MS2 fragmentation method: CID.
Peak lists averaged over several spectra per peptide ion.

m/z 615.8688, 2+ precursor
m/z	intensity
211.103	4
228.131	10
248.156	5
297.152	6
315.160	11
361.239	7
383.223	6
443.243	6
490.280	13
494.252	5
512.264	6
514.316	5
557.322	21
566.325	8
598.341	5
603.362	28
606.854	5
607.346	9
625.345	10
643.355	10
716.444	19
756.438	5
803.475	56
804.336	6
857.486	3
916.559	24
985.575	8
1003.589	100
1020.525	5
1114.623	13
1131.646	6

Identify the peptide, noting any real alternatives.
1. VQSLSILEITK (confidence 0.99)

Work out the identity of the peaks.
b2-NH3 at 211.103 | b2 at 228.131 | y2 at 248.156 | b3-H2O at 297.152 | b3 at 315.160 | y3 at 361.239 | int SILE at 443.243 | y4 at 490.280 | y10-H2O^2+ at 557.322 | y10^2+ at 566.325 | y5 at 603.362 | prec-H2O^2+ at 606.854 | prec-NH3^2+ at 607.346 | y6 at 716.444 | y7 at 803.475 | y8 at 916.559 | y9-H2O at 985.575 | y9 at 1003.589 | y10-NH3 at 1114.623 | y10 at 1131.646

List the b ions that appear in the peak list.
b2 and b3.

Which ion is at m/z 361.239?
The ion at m/z 361.239 is y3, corresponding to the last 3 residues (ITK), charge 1+.

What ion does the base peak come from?
m/z 1003.589: y9, the last 9 residues (SLSILEITK), charge 1+.